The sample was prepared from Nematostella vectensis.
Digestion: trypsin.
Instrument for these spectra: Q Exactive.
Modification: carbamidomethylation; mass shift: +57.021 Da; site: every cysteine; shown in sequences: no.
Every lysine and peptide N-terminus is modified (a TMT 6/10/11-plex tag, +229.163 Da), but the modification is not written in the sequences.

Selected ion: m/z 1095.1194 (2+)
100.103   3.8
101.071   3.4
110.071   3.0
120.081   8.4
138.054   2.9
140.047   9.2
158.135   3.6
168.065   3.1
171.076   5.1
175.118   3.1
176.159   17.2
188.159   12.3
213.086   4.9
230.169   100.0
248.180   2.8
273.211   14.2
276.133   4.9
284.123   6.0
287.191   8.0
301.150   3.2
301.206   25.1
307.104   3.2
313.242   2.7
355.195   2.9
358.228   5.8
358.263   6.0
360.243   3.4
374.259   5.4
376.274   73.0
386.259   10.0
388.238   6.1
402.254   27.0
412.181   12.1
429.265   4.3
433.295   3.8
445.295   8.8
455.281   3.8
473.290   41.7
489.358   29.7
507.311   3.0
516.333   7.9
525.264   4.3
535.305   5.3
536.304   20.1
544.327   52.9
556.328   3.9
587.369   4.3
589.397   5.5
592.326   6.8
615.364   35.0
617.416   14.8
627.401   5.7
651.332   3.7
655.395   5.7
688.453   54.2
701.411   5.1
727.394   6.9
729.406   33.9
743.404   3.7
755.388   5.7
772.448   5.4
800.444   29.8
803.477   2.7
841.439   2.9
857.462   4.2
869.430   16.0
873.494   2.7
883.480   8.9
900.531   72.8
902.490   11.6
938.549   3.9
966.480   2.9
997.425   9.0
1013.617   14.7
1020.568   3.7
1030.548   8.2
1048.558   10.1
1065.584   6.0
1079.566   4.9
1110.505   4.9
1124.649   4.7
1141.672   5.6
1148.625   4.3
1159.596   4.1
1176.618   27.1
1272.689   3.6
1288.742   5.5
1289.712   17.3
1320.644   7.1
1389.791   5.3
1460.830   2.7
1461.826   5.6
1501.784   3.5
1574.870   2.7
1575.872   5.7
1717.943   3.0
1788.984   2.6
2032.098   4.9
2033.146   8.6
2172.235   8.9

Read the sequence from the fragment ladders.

Precursor neutral mass is 2188.224 Da (m/z 1095.1194, charge state 2+).

Here is the y series, read from the C-terminus and starting from water plus a proton (19.018):
y1 376.274: +357.256 = K(+229.16)
y2 489.358: +113.084 = L/I
y3 617.416: +128.058 = Q
y4 688.453: +71.037 = A
y5 803.477: +115.024 = D
y6 900.531: +97.054 = P
y7 1013.617: +113.086 = L/I
y8 1141.672: +128.055 = Q
y9 1288.742: +147.070 = F
y10 1389.791: +101.049 = T
y11 1460.830: +71.039 = A
y12 1574.870: +114.040 = N
Difference between MH+ and the last y ion: 614.36 = a stretch that the mass alone does not identify

b series, N-terminal residue first, counted from a proton (1.007):
b1 301.206: +300.199 = A with the terminal +229.16
b2 402.254: +101.048 = T
b3 473.290: +71.036 = A
b4 544.327: +71.037 = A
b5 615.364: +71.037 = A
b6 729.406: +114.042 = N
b7 800.444: +71.038 = A
b9 1048.558: +248.114 = maybe F + T; order not shown
b10 1176.618: +128.060 = Q
b11 1289.712: +113.094 = L/I
b13 1501.784: +212.072 = maybe D + P; order not shown

The peptide assignment is ATAAANATFQLPDAQIK, for which the calculated mass is 2188.226 Da. The steps do not tell L from I, so the letters chosen there are not shown by the ladders.

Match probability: 99%
Peak annotations: 101.071 [imm Q], 120.081 [imm F], 213.086 [PD internal], 230.169 [cleaved tag], 273.211 [a_1], 276.133 [FQ internal], 284.123 [PDA internal], 301.206 [b_1], 358.263 [y_1-H2O], 374.259 [a_2], 376.274 [y_1], 402.254 [b_2], 412.181 [PDAQ internal], 445.295 [a_3], 455.281 [b_3-H2O], 473.290 [b_3], 489.358 [y_2], 516.333 [a_4], 525.264 [PDAQI internal], 544.327 [b_4], 587.369 [a_5], 615.364 [b_5], 617.416 [y_3], 688.453 [y_4], 701.411 [a_6], 729.406 [b_6], 772.448 [a_7], 800.444 [b_7], 803.477 [y_5], 883.480 [b_8-H2O], 900.531 [y_6], 1013.617 [y_7], 1020.568 [a_9], 1030.548 [b_9-H2O], 1048.558 [b_9], 1124.649 [y_8-NH3], 1141.672 [y_8], 1148.625 [a_10], 1159.596 [b_10-NH3], 1176.618 [b_10], 1288.742 [y_9], 1289.712 [b_11], 1389.791 [y_10], 1460.830 [y_11], 1501.784 [b_13], 1574.870 [y_12]